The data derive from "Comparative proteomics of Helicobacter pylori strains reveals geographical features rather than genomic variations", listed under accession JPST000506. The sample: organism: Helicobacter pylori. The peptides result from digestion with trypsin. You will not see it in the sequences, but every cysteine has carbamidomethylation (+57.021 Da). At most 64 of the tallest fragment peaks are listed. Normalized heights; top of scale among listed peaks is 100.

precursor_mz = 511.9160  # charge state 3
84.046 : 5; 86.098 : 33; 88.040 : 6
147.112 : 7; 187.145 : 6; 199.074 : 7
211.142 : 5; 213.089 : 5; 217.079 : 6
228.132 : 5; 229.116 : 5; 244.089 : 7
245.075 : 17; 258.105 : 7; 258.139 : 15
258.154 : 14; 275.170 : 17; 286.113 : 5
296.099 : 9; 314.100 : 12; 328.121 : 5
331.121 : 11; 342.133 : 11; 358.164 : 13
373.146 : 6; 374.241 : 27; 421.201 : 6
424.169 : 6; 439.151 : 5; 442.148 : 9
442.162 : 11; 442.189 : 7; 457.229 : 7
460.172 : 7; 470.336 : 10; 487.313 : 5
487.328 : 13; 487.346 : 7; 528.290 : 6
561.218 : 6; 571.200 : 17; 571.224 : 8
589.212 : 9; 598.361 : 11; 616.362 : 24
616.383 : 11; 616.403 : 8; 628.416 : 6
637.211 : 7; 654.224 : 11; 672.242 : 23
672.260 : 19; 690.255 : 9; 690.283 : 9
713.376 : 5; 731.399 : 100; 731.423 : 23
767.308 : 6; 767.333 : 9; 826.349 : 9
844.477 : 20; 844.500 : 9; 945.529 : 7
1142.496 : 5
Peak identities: y6 (731.399) | L/I immonium (86.098) | y3 (374.241) | y5 (616.362) | b6-H2O (672.242) | y7 (844.477) | int DE (245.075) | b5-H2O (571.200) | y2 (275.170) | int LDE (358.164) | y4 (487.328) | b3-H2O (314.100) | b4-H2O (442.162) | y5-H2O (598.361) | b5 (589.212) | b6 (690.255) | y1 (147.112) | b2-H2O (199.074) | b4 (460.172) | y8 (945.529) | int DEIV (457.229) | D immonium (88.040) | b2 (217.079) | a5 (561.218) | int LD (229.116) | y6-H2O (713.376) | E-H2O immonium (84.046) | b10-H2O (1142.496)
Proposed peptides:
- ESDQETLDEIVQK 0.99
Bond coverage: 10 of 12
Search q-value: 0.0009